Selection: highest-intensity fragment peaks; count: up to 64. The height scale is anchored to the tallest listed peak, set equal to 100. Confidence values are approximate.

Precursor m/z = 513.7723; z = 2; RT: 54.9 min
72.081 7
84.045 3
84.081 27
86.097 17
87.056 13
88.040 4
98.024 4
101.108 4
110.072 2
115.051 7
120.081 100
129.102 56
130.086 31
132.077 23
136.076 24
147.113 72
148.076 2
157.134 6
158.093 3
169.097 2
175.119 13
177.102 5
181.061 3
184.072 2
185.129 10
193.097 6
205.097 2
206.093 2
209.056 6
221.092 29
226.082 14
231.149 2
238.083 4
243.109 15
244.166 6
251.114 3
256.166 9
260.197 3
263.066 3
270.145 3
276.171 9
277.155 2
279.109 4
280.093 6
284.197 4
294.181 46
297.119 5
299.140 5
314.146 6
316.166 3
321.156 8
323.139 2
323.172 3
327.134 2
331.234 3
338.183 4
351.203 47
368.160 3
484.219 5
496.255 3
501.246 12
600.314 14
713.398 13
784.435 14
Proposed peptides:
1. NQALVYYR (prob. 99%)
Intensity explained: 25%; Backbone bonds with an ion: 6 of 7; Residues the ladder does not order: N1-Q2
Ions assigned:
136.076 → imm(Y)
86.097 → imm(L/I)
243.109 → b2
226.082 → b2-NH3
600.314 → y4
784.435 → y6
175.119 → y1
713.398 → y5
87.056 → a1
501.246 → y3
321.156 → y2-NH3
72.081 → imm(V)
314.146 → b3
484.219 → y3-NH3
297.119 → b3-NH3
338.183 → y2
284.197 → internal ALV
158.093 → y1-NH3
84.045 → imm(Q-NH3)

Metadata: The sample under study is from Staphylococcus aureus. Experimental condition: strain: SA191REV (sequence type 239); material: cells; medium: LB. The peptides result from digestion with trypsin. Measurements were performed with Q Exactive HF as the instrument.